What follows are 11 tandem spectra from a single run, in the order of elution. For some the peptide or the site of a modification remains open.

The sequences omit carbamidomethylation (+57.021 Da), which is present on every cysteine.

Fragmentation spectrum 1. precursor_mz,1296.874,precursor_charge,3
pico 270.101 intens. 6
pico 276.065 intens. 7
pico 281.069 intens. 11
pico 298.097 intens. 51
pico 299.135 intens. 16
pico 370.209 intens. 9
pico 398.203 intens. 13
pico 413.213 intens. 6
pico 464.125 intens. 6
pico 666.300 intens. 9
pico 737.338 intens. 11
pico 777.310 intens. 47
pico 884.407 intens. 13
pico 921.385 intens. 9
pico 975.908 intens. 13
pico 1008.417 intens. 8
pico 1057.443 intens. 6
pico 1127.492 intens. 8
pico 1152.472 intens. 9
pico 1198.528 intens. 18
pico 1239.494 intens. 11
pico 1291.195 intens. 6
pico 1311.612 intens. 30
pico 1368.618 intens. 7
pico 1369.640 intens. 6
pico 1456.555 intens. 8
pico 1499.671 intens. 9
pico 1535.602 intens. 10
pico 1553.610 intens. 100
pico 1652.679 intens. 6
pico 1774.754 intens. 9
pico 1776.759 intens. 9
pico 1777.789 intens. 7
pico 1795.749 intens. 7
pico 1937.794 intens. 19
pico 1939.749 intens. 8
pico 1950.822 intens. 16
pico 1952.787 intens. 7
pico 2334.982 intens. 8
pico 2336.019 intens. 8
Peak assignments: 1553.610 y15+ | 298.097 b2+ | 777.310 y15++ | 1311.612 b12+ | 1937.794 b17+ | 1198.528 b11+ | 1950.822 y19+ | 299.135 PSN internal | 398.203 PSNV internal | 975.908 y19++ | 884.407 b8+ | 737.338 b7+ | 1239.494 y12+ | 1535.602 y15-H2O+ | 921.385 y8+ | 1499.671 b14+ | 666.300 b6+ | 1152.472 y11+ | 1456.555 y14+ | 1008.417 y9+ | 1127.492 b10+ | 2334.982 b21+ | 276.065 CD internal | 1368.618 b13+ | 1795.749 y34++ | 270.101 a2+ | 413.213 y3+ | 1057.443 y20++ | 1652.679 y16+ | 464.125 GMCD internal
Interpretation: HCPTGLAFNEAIGMCDYPSNVPGCSGSSGSGFCHEK picked at isotope +1
Estimated confidence: 99%
Source protein: Chitin-binding type-2 domain-containing protein (NEMVEDRAFT_v1g180912, A7RQV4)
Organism: Nematostella vectensis

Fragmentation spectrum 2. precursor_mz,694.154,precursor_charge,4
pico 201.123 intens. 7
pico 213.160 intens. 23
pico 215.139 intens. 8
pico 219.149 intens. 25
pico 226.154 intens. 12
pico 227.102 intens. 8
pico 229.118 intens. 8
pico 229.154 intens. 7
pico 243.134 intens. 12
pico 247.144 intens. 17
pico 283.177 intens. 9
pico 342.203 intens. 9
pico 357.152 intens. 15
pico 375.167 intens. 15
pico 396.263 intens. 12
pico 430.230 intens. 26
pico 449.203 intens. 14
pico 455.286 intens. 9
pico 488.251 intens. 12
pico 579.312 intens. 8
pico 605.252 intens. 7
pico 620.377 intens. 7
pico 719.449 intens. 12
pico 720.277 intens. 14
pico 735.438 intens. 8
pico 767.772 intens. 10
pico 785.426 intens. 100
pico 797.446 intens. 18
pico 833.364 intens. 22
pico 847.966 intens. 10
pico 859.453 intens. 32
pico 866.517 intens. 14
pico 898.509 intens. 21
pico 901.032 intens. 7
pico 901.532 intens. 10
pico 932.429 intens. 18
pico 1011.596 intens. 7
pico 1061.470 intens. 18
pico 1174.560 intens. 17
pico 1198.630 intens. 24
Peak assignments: 859.453 y8+ | 430.230 y8++ | 219.149 a2+ | 1198.630 y11+ | 797.446 y15++ | 247.144 b2+ | 866.517 b8+ | 396.263 PGKL internal | 767.772 y22+++ | 901.532 b17++ 13C | 847.966 y16++ | 283.177 PGK internal | 901.032 b17++ | 620.377 PKPPTV internal
Interpretation: VFPKPPTVVLTPGKLPEIPEDVKGSK picked at isotope +1
Estimated confidence: 90%
Source protein: Aerolysin-like C-terminal domain-containing protein (NEMVEDRAFT_v1g244996, A7SFW2)
Organism: Nematostella vectensis

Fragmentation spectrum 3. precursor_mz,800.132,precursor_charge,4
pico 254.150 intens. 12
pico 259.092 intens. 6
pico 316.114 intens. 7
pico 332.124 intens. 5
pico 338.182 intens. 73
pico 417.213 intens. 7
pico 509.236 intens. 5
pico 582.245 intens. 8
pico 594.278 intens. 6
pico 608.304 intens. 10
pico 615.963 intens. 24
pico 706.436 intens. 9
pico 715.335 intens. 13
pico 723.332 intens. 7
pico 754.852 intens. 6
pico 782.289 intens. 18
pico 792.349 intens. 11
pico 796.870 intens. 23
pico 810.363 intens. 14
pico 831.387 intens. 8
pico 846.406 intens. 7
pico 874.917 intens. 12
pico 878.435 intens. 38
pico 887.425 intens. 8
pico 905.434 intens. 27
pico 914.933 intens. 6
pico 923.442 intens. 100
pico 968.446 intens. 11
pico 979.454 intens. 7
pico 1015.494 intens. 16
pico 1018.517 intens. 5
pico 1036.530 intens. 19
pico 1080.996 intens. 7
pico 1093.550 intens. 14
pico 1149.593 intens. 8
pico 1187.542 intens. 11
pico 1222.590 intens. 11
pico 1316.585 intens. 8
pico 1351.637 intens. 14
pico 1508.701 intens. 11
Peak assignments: 923.442 b8+ | 338.182 y2+ | 878.435 y7+ | 905.434 b8-H2O+ | 615.963 y16+++ | 796.870 y13++ | 1036.530 b9+ | 1015.494 y8+ | 810.363 b7+ | 1351.637 b12+ | 1093.550 b10+ | 715.335 y12++ | 254.150 PGV internal | 874.917 y15++ | 1187.542 y10+ | 1222.590 b11+ | 792.349 b7-H2O+ | 608.304 b5+ | 1316.585 y11+ | 979.454 y17-NH3++ | 316.114 GEE internal | 417.213 PGVY internal | 846.406 y14++ | 1080.996 y19++ | 723.332 b6+ | 914.933 y16-NH3++ | 259.092 EE internal | 594.278 y10++ | 509.236 b4+ | 1018.517 b9-H2O+
Interpretation: ELEHVDSLLGEEPGVYLEGDHPTINDYR picked at isotope +1
Estimated confidence: 99%
Source protein: Uncharacterized protein (NEMVEDRAFT_v1g203643, A7RXK8)
Organism: Nematostella vectensis

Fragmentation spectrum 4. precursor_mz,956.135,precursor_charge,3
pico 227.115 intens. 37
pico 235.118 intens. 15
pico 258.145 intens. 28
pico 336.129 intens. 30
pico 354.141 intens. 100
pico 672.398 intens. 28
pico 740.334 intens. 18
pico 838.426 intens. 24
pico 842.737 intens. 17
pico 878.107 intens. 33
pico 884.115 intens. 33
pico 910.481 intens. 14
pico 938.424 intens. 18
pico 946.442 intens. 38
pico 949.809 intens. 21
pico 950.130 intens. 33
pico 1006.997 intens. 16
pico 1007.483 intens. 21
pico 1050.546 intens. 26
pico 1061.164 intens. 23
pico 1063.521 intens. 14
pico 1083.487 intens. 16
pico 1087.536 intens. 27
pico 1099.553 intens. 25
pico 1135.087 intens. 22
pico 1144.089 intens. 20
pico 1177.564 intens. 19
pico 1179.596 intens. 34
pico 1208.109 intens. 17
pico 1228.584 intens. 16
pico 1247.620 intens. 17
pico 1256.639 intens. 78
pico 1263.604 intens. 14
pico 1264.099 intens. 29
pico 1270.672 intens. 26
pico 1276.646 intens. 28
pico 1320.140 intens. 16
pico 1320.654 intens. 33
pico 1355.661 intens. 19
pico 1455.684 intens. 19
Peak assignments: 354.141 b3+ | 1256.639 y23++ | 227.115 y2+ | 950.130 parent-NH3+++ | 336.129 b3-H2O+ | 1264.099 b23++ 13C | 949.809 parent-H2O+++ | 1355.661 b25++ | 740.334 b7+ | 1208.109 y22++ | 1247.620 y23-H2O++ | 1006.997 y18++ | 1320.140 b24++ | 235.118 HP internal | 1263.604 b23++ | 1063.521 y19++
Interpretation: TDHPFAAISTVYHGREPGEFLEALAH picked at isotope +1
Estimated confidence: 90%
Source protein: Gelsolin-like domain-containing protein (NEMVEDRAFT_v1g158484, A7RGV0)
Organism: Nematostella vectensis

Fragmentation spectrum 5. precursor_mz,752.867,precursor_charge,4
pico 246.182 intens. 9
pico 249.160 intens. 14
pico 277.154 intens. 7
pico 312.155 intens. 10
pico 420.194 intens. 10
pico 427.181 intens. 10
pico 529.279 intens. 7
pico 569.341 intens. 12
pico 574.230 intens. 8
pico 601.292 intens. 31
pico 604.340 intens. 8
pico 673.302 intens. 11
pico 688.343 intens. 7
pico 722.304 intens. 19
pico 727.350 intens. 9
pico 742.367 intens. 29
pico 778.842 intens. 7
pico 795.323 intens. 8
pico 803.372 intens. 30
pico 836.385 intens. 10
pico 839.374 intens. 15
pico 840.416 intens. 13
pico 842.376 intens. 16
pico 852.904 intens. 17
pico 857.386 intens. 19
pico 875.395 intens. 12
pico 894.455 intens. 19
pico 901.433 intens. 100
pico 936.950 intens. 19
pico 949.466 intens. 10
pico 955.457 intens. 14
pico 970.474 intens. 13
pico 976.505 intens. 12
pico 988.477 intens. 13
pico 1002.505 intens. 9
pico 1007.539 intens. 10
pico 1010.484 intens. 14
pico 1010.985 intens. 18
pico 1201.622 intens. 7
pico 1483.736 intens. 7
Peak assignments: 901.433 y16++ | 601.292 y16+++ | 803.372 y14++ | 936.950 y17++ | 894.455 y7+ | 857.386 b8-H2O+ | 1010.985 y18++ 13C | 852.904 y15++ | 1010.484 y18++ | 970.474 b9-H2O+ | 988.477 b9+ | 875.395 b8+ | 673.302 b6+ | 312.155 PVD internal | 1007.539 y8+ | 427.181 b4-H2O+ | 246.182 y2+ | 574.230 b5+ | 688.343 y12++ | 1201.622 y10+
Interpretation: LSDEEVTTLFAPVDDSSGHINYEELVK picked at isotope +1
Estimated confidence: 99%
Source protein: EF-hand domain-containing protein (NEMVEDRAFT_v1g177611, A7RGK2)
Organism: Nematostella vectensis

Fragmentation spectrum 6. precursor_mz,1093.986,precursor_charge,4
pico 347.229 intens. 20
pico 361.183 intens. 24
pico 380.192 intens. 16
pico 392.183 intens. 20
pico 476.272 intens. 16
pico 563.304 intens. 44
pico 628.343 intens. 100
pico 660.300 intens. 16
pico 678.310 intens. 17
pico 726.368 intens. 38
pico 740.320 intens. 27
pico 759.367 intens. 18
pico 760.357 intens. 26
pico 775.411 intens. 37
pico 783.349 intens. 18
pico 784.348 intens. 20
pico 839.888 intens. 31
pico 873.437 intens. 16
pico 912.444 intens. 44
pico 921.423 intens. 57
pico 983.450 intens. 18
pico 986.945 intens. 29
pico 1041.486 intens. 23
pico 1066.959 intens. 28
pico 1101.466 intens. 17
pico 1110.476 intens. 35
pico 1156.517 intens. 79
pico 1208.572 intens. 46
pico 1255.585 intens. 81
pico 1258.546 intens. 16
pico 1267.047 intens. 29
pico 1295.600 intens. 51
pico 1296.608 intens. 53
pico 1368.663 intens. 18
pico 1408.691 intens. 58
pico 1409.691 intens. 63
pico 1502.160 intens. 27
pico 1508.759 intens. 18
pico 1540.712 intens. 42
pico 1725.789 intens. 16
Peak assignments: 1255.585 y10+ | 1156.517 y9+ | 921.423 b17++ | 912.444 y7+ | 563.304 y5+ | 1540.712 y13+ | 726.368 y6+ | 1110.476 b20++ | 839.888 b16++ | 1267.047 b23++ | 986.945 b18++ | 1066.959 b19++ | 1502.160 b28++ | 740.320 b7+ | 1041.486 y8+ | 347.229 y3+ | 783.349 b15++ | 1368.663 y11+ | 983.450 b9+ | 1101.466 b20-H2O++ | 380.192 b3+ | 476.272 y4+ | 1725.789 y15+
Interpretation: LEHSSADSRPGQGENLYMCSPSEINAGDIVDEWYSEISK picked at isotope +2
Estimated confidence: 60%
Alternative assignments: LEHSSADSRPGQGENLYMCSPSEIN[+0.9840]AGDIVDEWYSEISK picked at isotope +1 - 30%
Either deamidation, or the instrument picked a heavier isotope.
Source protein: SCP domain-containing protein (NEMVEDRAFT_v1g196778, A7RGC8)
Organism: Nematostella vectensis

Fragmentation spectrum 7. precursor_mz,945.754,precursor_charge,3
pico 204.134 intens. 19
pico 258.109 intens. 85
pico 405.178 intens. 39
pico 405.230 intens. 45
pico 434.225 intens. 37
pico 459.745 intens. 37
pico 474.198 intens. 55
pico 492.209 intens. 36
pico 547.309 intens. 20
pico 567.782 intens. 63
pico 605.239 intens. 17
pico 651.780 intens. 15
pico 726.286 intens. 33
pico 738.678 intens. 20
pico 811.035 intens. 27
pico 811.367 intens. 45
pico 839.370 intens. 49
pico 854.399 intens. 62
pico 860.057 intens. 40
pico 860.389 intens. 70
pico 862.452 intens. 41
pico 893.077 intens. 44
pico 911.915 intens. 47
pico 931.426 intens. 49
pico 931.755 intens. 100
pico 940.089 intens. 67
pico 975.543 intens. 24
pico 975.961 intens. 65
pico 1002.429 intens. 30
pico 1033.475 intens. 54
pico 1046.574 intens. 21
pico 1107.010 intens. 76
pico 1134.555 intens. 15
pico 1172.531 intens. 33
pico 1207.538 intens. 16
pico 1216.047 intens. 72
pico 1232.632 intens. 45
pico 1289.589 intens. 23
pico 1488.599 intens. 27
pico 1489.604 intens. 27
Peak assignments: 258.109 b2+ | 1107.010 y19++ | 1216.047 y21++ | 860.389 y22+++ 13C | 940.089 parent-NH3+++ | 975.961 y17++ | 567.782 y9++ | 854.399 y15++ | 474.198 b4-H2O+ | 1033.475 y18++ | 911.915 y16++ | 405.230 y3+ | 811.367 y21+++ 13C | 893.077 y23+++ | 860.057 y22+++ | 405.178 b3+ | 459.745 y7++ | 492.209 b4+ | 1172.531 y20++ | 811.035 y21+++ | 1289.589 y22++ | 605.239 b5-H2O+ | 1207.538 y21-NH3++ | 1134.555 y9+
Interpretation: [+43.0058]-DVFSMFDKDNSGSIDTDELRDVMR
Estimated confidence: 40%
Alternative assignments: other - 60%

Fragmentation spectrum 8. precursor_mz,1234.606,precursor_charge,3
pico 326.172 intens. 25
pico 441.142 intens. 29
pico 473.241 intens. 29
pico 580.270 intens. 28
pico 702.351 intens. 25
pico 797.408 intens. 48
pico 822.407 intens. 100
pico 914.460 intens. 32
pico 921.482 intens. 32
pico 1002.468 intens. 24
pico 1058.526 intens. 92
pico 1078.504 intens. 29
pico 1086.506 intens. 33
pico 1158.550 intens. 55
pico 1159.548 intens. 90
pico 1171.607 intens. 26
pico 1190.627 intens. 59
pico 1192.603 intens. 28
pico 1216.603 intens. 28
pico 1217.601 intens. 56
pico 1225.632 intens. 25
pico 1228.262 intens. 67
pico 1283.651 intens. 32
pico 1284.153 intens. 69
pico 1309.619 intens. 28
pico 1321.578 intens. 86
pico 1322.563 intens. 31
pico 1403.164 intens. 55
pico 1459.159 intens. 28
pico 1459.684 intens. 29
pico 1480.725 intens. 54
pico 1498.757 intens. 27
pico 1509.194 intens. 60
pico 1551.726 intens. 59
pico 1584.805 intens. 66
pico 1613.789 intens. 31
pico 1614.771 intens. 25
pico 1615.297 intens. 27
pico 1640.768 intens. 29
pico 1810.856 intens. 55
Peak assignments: 822.407 y7+ | 1058.526 y9+ | 1321.578 b10+ | 1228.262 parent-H2O+++ | 1584.805 y15+ | 1190.627 y22++ | 1403.164 y25++ | 921.482 y8+ | 1078.504 b18-H2O++ | 473.241 b4+ | 1171.607 y10+ | 326.172 PID internal | 1614.771 y28++
Interpretation: FPIDFFEHCQPLN[+0.9840]DIELGGADLLHVYNAQQAK picked at isotope +1
Estimated confidence: 55%
Alternative assignments: FPIDFFEHCQPLNDIELGGADLLHVYNAQQAK picked at isotope +2 - 30%
Either deamidation, or the instrument picked a heavier isotope.
Source protein: UBR-type domain-containing protein (NEMVEDRAFT_v1g164322, A7RYW6)
Organism: Nematostella vectensis

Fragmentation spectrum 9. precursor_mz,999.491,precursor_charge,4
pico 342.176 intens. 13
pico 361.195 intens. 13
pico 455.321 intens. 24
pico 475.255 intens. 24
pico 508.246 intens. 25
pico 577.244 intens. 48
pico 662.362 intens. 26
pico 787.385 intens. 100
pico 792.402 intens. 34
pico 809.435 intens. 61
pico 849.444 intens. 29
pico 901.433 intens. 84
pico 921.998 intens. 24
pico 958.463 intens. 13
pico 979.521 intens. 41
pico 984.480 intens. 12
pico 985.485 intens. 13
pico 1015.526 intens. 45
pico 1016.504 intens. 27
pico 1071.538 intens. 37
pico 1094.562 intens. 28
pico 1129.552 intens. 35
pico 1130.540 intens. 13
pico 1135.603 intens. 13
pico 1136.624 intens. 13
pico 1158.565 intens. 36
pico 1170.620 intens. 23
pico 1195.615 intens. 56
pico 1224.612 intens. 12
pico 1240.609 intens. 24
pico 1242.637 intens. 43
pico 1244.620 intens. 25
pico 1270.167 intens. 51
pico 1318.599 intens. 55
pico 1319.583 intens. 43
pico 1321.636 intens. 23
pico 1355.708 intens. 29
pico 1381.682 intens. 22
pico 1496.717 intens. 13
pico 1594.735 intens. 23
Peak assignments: 787.385 b7+ | 901.433 b8+ | 1318.599 y12+ | 577.244 y5+ | 1242.637 b11+ | 1071.538 y10+ | 1158.565 y11+ | 1129.552 b10+ | 1355.708 b12+ | 475.255 b4+ | 1594.735 y14+ | 342.176 INN internal | 1224.612 b11-H2O+
Interpretation: LFVDPNTNDLLINNILTSDTGQYICSAVNPIGEDEK picked at isotope +2
Estimated confidence: 60%
Alternative assignments: LFVDPNTNDLLIN[+0.9840]NILTSDTGQYICSAVNPIGEDEK picked at isotope +1 - 10%; LFVDPNTNDLLINN[+0.9840]ILTSDTGQYICSAVNPIGEDEK picked at isotope +1 - 10%; other - 20%
Either deamidation, or the instrument picked a heavier isotope.

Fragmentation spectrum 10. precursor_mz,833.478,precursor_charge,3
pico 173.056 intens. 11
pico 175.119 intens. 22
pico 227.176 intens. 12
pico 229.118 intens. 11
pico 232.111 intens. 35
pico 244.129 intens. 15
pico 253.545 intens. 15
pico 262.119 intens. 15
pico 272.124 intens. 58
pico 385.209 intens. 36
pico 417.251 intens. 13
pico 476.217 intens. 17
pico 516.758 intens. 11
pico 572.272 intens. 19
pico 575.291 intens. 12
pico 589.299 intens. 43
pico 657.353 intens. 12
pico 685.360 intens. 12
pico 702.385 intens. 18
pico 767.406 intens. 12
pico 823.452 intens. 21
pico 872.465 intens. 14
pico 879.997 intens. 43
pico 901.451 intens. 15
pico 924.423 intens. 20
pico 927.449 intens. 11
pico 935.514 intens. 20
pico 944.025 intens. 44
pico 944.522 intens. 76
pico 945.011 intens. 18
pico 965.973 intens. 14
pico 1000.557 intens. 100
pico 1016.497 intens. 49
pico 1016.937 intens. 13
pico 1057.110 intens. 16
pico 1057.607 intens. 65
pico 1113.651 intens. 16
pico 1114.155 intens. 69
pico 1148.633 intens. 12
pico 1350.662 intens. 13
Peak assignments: 1000.557 y17++ | 944.522 y16++ 13C | 1114.155 y19++ 13C | 1057.607 y18++ 13C | 272.124 b3+ | 944.025 y16++ | 879.997 y15++ | 385.209 b4+ | 175.119 y1+ | 823.452 y14++ | 935.514 y16-NH3++ | 702.385 y12++ | 1057.110 y18++ | 1113.651 y19++ | 244.129 a3+ | 227.176 LL internal | 173.056 b2+
Interpretation: DGVLLLQLLEIISGERLPHPER picked at isotope +1
Estimated confidence: 90%
Source protein: Alpha actinin (NEMVEDRAFT_v1g206855, A7S4X0)
Organism: Nematostella vectensis

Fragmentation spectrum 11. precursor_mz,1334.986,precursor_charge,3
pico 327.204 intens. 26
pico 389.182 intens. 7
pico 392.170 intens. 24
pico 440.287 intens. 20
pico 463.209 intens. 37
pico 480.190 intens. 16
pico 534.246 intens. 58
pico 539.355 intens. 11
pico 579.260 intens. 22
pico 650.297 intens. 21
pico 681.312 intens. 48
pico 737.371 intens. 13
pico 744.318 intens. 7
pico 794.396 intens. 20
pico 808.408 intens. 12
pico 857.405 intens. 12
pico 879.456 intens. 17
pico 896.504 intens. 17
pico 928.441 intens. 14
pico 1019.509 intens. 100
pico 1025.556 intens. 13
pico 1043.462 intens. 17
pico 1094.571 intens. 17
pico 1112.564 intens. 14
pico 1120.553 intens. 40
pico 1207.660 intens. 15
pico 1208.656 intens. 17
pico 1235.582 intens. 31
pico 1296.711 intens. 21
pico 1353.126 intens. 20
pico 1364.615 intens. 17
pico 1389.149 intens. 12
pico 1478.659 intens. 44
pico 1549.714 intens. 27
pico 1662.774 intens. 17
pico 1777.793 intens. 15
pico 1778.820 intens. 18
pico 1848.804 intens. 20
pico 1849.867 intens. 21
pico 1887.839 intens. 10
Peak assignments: 1019.509 y9+ | 534.246 y5+ | 681.312 y6+ | 1478.659 y13+ | 1120.553 y10+ | 463.209 y4+ | 1235.582 y11+ | 1549.714 y14+ | 327.204 b3+ | 392.170 y3+ | 1296.711 b12+ | 794.396 y7+ | 440.287 b4+ | 1353.126 y24++ | 1662.774 y15+ | 1094.571 b10-H2O+ | 1364.615 y12+ | 896.504 b8+ | 1208.656 b11-NH3+ | 1777.793 y16+ | 1207.660 b11-H2O+ | 1112.564 b10+ | 1025.556 b9+ | 539.355 b5+ | 744.318 PIMNCQ internal | 389.182 y7-NH3++
Interpretation: NLVLVDELESLAPIMNCQIADLANEDTPQLFAACGR picked at isotope +2
Estimated confidence: 90%
Alternative assignments: NLVLVDELESLAPIMN[+0.9840]CQIADLANEDTPQLFAACGR picked at isotope +1 - 5%
Either deamidation, or the instrument picked a heavier isotope.
Source protein: Splicing factor 3B subunit 3 (NEMVEDRAFT_v1g238290, A7RHF3)
Organism: Nematostella vectensis

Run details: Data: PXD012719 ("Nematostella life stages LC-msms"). Material from Nematostella vectensis was analysed. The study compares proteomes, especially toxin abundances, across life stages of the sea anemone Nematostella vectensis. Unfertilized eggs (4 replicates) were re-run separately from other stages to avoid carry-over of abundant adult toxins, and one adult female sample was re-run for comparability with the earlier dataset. Digestion: trypsin. The spectra come from Q Exactive, and fragmentation was by HCD.